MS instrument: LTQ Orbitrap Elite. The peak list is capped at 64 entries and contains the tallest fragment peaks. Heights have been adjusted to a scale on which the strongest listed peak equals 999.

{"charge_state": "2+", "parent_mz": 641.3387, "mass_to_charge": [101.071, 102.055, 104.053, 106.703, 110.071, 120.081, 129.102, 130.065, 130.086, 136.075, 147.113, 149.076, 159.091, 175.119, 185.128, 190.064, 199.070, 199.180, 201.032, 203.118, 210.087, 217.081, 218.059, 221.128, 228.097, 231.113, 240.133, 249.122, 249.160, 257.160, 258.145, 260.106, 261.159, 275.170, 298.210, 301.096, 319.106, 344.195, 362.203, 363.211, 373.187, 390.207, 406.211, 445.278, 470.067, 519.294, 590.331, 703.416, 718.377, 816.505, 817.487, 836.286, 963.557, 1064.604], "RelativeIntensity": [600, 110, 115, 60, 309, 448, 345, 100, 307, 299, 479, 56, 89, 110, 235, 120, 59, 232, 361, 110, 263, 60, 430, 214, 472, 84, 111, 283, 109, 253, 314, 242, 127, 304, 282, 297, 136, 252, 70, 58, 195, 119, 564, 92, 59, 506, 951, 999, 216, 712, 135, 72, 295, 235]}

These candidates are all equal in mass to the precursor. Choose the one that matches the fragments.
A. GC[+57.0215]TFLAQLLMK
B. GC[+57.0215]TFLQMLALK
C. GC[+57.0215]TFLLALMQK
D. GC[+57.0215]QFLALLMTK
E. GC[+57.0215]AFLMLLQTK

GC[+57.0215]TFLLALMQK, candidate C.

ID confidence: 99%
Peak annotations: 101.071 is Imm-Q, 104.053 is Imm-M, 120.081 is Imm-F, 129.102 is y1-H2O+, 130.086 is y1-NH3+, 147.113 is y1+, 185.128 is int. LA, 190.064 is a2+, 218.059 is b2+, 221.128 is int. TF-CO, 231.113 is int. TF-H2O, 249.122 is int. TF, 257.160 is y2-H2O+, 258.145 is y2-NH3+, 260.106 is int. MQ, 261.159 is int. FL, 275.170 is y2+, 298.210 is int. LLA, 301.096 is b3-H2O+, 319.106 is b3+, 344.195 is int. TFL-H2O, 362.203 is int. TFL, 373.187 is int. LMQ, 406.211 is y3+, 445.278 is int. FLLA, 519.294 is y4+, 590.331 is y5+, 703.416 is y6+, 816.505 is y7+, 963.557 is y8+, 1064.604 is y9+